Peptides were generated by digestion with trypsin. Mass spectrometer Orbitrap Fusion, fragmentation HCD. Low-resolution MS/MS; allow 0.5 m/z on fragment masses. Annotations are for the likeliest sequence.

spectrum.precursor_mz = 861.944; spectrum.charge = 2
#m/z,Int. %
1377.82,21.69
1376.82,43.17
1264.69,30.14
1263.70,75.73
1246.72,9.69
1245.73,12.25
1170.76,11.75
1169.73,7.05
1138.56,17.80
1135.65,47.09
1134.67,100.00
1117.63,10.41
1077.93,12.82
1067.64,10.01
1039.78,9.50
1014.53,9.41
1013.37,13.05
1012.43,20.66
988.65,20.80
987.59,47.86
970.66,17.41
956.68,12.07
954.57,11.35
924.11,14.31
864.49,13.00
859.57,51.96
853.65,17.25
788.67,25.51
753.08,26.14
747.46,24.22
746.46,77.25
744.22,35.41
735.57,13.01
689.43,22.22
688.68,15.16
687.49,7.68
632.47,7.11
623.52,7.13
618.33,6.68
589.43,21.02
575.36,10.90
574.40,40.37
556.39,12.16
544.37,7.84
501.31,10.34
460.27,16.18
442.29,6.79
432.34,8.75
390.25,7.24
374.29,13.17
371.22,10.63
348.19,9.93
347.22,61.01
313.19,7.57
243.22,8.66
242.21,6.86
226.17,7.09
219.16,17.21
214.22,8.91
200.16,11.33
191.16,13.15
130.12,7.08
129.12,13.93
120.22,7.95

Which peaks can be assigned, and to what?
y_3 +RAK	374.29
y_5 +AE	574.40
y_6 +D	689.43
y_7 +G	746.46
y_8 +L	859.57
y_9 +Q	987.59
y_10 +F	1134.67
y_11 +E	1263.70
y_11^2	632.47
y_12 +L	1376.82
y_13^2 +Q	753.08
y_14^2 +A	788.67
b_2 +FA	219.16
b_3 +Q	347.22
b_4 +L	460.27
b_5 +E	589.43
b_7 +FQ	864.49
y_1-H2O	129.12
y_2-H2O	200.16
y_5-H2O	556.39
y_9-NH3	970.66
y_10-NH3	1117.63
y_11-H2O	1245.73
y_11-H2O^2	623.52
b_4-H2O	442.29
a_2	191.16
a_4	432.34
y_5+i	575.36
y_7+i	747.46
y_9+i	988.65
y_10+i	1135.65
y_11+i	1264.69
y_12+i	1377.82

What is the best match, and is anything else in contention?
FAQLEFQLGDAERAK
Probability correct: 0.99
Other candidates: -

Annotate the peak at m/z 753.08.
The peak at m/z 753.08 comes from y_13^2, that is, the last 13 residues (QLEFQLGDAERAK), charge 2+.

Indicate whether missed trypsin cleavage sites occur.
Yes; the enzyme missed 1, after R13.

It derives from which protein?
Protein RRP5 homolog (PDCD11, Q14690), residues 1767 to 1781.

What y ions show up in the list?
y3, y5, y6, y7, y8, y9, y10, y11, y12, y13 and y14.